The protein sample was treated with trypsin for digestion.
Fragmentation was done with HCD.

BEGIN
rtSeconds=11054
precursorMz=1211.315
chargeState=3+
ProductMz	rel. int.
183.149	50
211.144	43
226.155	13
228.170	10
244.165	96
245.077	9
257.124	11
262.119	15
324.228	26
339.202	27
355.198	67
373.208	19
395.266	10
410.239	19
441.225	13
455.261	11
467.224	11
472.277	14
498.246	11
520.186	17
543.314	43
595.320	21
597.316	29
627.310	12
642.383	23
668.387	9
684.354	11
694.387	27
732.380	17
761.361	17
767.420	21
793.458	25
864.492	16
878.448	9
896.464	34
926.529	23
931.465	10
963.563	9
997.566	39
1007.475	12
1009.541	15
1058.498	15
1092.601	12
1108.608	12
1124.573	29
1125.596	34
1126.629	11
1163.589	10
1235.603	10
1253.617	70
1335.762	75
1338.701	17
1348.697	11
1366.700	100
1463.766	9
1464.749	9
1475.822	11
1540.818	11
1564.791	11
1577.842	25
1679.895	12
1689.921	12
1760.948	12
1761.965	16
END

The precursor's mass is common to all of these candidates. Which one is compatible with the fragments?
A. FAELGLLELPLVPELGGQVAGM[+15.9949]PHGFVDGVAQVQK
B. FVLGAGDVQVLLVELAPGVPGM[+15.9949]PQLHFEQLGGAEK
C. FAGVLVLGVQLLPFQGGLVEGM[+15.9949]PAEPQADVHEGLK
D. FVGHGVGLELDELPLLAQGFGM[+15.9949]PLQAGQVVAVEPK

D.

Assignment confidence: almost certain
Explained peaks:
1366.700: b13
244.165: y2
1335.762: y13
1253.617: b12
355.198: y3-H2O
183.149: internal-LP-CO
211.144: internal-LP
543.314: y5
997.566: y10
896.464: b9
1124.573: b11
597.316: b6
339.202: internal-PLQ
324.228: internal-LPL
642.383: y6
926.529: y9
595.320: internal-PLQAGQ
767.420: b8
373.208: y3
410.239: internal-PLQA
732.380: b14^2
1338.701: a13
1761.965: b17 isotope
1009.541: b10
262.119: internal-GFG
472.277: y4
441.225: b4
226.155: y2-H2O
1108.608: y11-NH3
1760.948: b17
627.310: b12^2
1689.921: b16
257.124: internal-AQG
498.246: b5
1348.697: b13-H2O
1475.822: y15-CH4SO
395.266: internal-PLLA
1235.603: b12-H2O
1463.766: b14
245.077: internal-DE
878.448: b9-H2O
668.387: y13^2